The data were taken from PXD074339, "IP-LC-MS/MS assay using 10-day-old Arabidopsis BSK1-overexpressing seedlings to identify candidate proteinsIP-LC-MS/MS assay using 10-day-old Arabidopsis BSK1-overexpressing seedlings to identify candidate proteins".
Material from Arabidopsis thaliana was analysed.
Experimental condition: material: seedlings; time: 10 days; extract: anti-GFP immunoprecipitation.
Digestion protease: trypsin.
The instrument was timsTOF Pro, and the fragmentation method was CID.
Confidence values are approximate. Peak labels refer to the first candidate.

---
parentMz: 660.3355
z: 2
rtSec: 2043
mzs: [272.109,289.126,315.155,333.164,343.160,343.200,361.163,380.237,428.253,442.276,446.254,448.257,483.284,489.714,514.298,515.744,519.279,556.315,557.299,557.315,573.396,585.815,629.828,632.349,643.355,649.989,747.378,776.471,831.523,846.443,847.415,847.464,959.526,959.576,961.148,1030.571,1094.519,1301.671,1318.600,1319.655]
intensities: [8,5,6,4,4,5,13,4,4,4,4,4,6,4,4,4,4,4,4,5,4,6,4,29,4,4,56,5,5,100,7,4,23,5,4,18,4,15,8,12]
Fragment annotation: y6 747.38; y7 +V 846.44; y8 +I 959.53; y9 +A 1030.57; y10-18^2 557.30; y11-18^2 585.82; b3-18 272.11; precursor 1319.66; int. GTAI 343.20
Candidate: MGTAIVDSIQER - high, 90%
Monoisotopic mass: 1318.6551 Da | Matched intensity: 56% | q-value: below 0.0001 | From protein: Choline-phosphate cytidylyltransferase 1 (CCT1, Q9ZV56) | Protein positions: 257-268 | Species: Arabidopsis thaliana